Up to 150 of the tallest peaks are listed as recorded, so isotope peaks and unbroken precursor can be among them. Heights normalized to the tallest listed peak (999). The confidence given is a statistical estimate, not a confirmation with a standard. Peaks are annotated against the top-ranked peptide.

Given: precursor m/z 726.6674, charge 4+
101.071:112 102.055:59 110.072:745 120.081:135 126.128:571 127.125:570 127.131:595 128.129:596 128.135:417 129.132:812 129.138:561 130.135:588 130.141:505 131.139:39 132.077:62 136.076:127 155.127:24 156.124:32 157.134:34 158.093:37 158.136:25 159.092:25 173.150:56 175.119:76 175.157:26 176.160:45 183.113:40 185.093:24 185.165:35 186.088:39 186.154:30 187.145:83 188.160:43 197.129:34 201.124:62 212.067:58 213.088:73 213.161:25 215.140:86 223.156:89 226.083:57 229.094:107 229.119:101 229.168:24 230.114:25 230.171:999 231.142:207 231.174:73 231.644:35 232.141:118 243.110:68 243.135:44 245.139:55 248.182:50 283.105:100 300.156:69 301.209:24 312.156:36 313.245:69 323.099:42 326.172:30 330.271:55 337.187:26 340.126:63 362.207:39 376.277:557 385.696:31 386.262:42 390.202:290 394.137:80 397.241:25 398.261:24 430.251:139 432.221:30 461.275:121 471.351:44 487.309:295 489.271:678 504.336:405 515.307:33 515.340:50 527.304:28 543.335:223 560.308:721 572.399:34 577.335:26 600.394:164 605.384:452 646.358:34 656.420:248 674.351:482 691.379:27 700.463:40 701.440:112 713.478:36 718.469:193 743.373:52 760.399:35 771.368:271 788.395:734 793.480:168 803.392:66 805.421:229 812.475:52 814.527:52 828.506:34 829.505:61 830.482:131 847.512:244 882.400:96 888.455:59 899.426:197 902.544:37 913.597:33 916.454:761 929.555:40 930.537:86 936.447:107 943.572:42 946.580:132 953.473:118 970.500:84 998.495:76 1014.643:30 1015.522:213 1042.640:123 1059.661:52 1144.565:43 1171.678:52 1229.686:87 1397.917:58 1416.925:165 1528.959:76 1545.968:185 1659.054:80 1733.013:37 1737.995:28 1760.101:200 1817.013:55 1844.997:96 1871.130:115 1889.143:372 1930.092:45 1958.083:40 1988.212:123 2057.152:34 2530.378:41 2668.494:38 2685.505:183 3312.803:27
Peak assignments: 101.071 is Q immonium | 102.055 is E immonium | 126.128 is reporter ion | 127.125 is reporter ion | 127.131 is reporter ion | 128.129 is reporter ion | 128.135 is reporter ion | 129.132 is reporter ion | 129.138 is reporter ion | 130.135 is reporter ion | 130.141 is reporter ion | 131.139 is reporter ion | 158.093 is internal-AN-CO | 185.165 is internal-LV-CO | 186.088 is internal-AN | 187.145 is internal-TL-CO | 197.129 is internal-TL-H2O | 201.124 is internal-VE-CO | 213.161 is internal-LV | 215.140 is internal-TL | 229.094 is internal-NN | 229.119 is internal-VE | 230.114 is internal-TQ | 230.171 is whole tag | 231.174 is whole tag 13C | 243.110 is internal-NQ | 243.135 is internal-LE | 362.207 is a1 | 376.277 is y1 | 390.202 is b1 | 461.275 is a2 | 471.351 is internal-K[TMT6plex]L | 487.309 is y2-NH3 | 489.271 is b2 | 504.336 is y2 | 560.308 is b3 | 600.394 is internal-LEK[TMT6plex] | 605.384 is y3 | 646.358 is a4 | 674.351 is b4 | 700.463 is y4-H2O | 701.440 is y4-NH3 | 713.478 is internal-LEK[TMT6plex]L | 718.469 is y4 | 760.399 is a5 | 771.368 is b5-NH3 | 788.395 is b5 | 829.505 is y5-H2O | 830.482 is y5-NH3 | 847.512 is y5 | 888.455 is a6 | 899.426 is b6-NH3 | 916.454 is b6 | 929.555 is y6-NH3 | 946.580 is y6 | 998.495 is b7-NH3 | 1015.522 is b7 | 1042.640 is y7-NH3 | 1059.661 is y7 | 1144.565 is b8 | 1416.925 is y8 | 1545.968 is y9 | 1659.054 is y10 | 1760.101 is y11 | 1817.013 is a12 | 1844.997 is b12 | 1871.130 is y12-H2O | 1889.143 is y12 | 1930.092 is a13 | 1958.083 is b13 | 1988.212 is y13 | 2057.152 is b14
Putative IDs:
1. [TMT6plex]-C[Carbamidomethyl]VANNQVETLEK[TMT6plex]LVELTQK[TMT6plex] - confident
Backbone bonds with an ion: 18 of 18
From protein: Leucine-rich PPR motif-containing protein, mitochondrial (LRPPRC, P42704)
Protein positions: 930-948
Neutral mass: 2902.640 Da

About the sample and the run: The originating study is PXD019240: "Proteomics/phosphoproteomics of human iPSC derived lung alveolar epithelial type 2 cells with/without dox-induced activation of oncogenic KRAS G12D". organism=Homo sapiens. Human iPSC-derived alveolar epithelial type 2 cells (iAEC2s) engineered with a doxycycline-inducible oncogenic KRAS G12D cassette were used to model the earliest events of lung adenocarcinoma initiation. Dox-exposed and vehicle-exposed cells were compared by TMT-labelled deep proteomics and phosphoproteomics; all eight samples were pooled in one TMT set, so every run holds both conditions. The proteins were cleaved with trypsin. Instrument used: Q Exactive HF-X. Fragment peaks have been charge-reduced to 1+ wherever their charge could be determined.